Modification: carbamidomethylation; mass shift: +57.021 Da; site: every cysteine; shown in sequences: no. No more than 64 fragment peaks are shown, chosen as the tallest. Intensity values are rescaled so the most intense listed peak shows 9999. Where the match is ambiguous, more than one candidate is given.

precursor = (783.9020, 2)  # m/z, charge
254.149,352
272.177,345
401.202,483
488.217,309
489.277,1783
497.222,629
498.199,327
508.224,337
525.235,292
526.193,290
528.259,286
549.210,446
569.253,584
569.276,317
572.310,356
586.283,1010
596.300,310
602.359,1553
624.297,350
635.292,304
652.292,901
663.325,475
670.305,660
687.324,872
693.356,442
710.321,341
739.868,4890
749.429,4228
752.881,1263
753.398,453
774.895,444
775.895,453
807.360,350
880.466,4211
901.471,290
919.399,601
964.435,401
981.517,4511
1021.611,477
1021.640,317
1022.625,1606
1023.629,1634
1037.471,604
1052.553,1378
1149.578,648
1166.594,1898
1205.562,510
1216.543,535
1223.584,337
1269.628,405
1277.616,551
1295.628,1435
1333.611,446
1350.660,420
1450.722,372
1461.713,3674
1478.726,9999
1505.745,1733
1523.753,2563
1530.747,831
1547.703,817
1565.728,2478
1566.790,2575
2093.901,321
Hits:
  GTLENATMFLSNLR: 0.99
Theoretical neutral mass: 1565.7872 Da
Matched intensity: 39%
Backbone bonds with an ion: 8 of 13
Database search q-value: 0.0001
Precursor neutral mass: 1565.789 Da
Order taken from the database: G1-L3, S11-R14
Fragment assignments:
254.149,352 (b3-H2O)
272.177,345 (?)
401.202,483 (b4)
488.217,309 (?)
489.277,1783 (y4)
497.222,629 (?)
498.199,327 (?)
508.224,337 (?)
525.235,292 (?)
526.193,290 (?)
528.259,286 (?)
549.210,446 (?)
569.253,584 (b6-NH3)
569.276,317 (?)
572.310,356 (?)
586.283,1010 (b6)
596.300,310 (?)
602.359,1553 (y5)
624.297,350 (?)
635.292,304 (?)
652.292,901 (?)
663.325,475 (?)
670.305,660 (b7-NH3)
687.324,872 (b7)
693.356,442 (?)
710.321,341 (?)
739.868,4890 (?)
749.429,4228 (y6)
752.881,1263 (?)
753.398,453 (?)
774.895,444 (p-H2O 2+)
775.895,453 (?)
807.360,350 (?)
880.466,4211 (y7)
901.471,290 (?)
919.399,601 (?)
964.435,401 (?)
981.517,4511 (y8)
1021.611,477 (?)
1021.640,317 (?)
1022.625,1606 (?)
1023.629,1634 (?)
1037.471,604 (?)
1052.553,1378 (y9)
1149.578,648 (y10-NH3)
1166.594,1898 (y10)
1205.562,510 (?)
1216.543,535 (?)
1223.584,337 (?)
1269.628,405 (?)
1277.616,551 (y11-H2O)
1295.628,1435 (y11)
1333.611,446 (?)
1350.660,420 (?)
1450.722,372 (?)
1461.713,3674 (?)
1478.726,9999 (?)
1505.745,1733 (?)
1523.753,2563 (?)
1530.747,831 (?)
1547.703,817 (?)
1565.728,2478 (?)
1566.790,2575 (p)
2093.901,321 (?)

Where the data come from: Proteolytic enzyme: trypsin. MS/MS acquired on timsTOF Pro.